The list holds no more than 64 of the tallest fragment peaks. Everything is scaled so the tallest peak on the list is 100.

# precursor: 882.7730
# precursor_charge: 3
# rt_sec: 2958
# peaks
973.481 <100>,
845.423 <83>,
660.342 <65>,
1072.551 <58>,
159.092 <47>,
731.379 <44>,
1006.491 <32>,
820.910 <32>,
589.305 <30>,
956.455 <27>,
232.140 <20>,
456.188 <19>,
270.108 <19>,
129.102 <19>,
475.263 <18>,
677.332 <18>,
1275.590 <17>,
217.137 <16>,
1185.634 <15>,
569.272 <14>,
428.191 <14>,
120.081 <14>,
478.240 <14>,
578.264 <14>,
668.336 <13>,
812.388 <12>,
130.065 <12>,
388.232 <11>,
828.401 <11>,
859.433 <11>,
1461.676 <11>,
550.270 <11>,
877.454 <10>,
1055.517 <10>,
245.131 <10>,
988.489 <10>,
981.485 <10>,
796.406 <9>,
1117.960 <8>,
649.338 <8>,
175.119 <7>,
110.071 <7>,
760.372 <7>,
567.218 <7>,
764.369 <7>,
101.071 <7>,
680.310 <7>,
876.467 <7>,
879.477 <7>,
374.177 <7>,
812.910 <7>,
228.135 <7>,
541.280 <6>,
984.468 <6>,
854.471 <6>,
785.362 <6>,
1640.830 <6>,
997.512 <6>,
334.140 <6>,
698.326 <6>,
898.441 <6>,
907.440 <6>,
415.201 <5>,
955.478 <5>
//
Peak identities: [(175.12, "y1 +R"), (232.14, "y2 +G"), (388.23, "y4 +GV"), (475.26, "y5 +S"), (589.31, "y6 +N"), (660.34, "y7 +A"), (731.38, "y8 +A"), (845.42, "y9 +N"), (973.48, "y10 +Q"), (1072.55, "y11 +V"), (1185.63, "y12 +L"), (820.91, "y16++"), (245.13, "b2 +ML"), (374.18, "b3 +E"), (578.26, "b5 +GF"), (677.33, "b6 +V"), (764.37, "b7 +S"), (877.45, "b8 +L"), (1006.49, "b9 +E"), (1275.59, "b12 +PGD"), (1461.68, "b13 +W"), (828.40, "y9-NH3"), (955.48, "y10-H2O"), (956.46, "y10-NH3"), (478.24, "y10-H2O++"), (1055.52, "y11-NH3"), (859.43, "b8-H2O"), (988.49, "b9-H2O"), (217.14, "a2"), (550.27, "a5"), (649.34, "a6"), (228.14, "int(VQ)"), (270.11, "int(PGD)"), (334.14, "int(EGF)"), (456.19, "int(PGDW)"), (569.27, "int(PGDWL)"), (668.34, "int(PGDWLV)"), (101.07, "imm(Q)"), (120.08, "imm(F)"), (159.09, "imm(W)")]
Potential peptides:
- MLEGFVSLEPGDWLVQNAANSGVGR (prob. 0.99)
Theoretical neutral mass: 2645.2908 Da | Precursor error: +2.4 ppm | Explained intensity: 82% | Protein's organism: Akkermansia muciniphila | Measured neutral mass: 2645.297 Da | Stretches of unproven order: M1-L2, G4-F5, P10-D12, G22-V23

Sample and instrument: The sample was prepared from Akkermansia muciniphila ATCC BAA-835. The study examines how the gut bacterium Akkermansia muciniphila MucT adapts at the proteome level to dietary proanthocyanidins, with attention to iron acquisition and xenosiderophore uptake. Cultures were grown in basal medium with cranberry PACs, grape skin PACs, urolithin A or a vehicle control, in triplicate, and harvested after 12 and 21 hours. Sample conditions: strain: MucT (ATCC BAA-835); material: cells; medium: basal medium; treatment: vehicle control; time: 12 h. Digestion: trypsin. Fragment spectra were generated by HCD and measured on Orbitrap Exploris 480.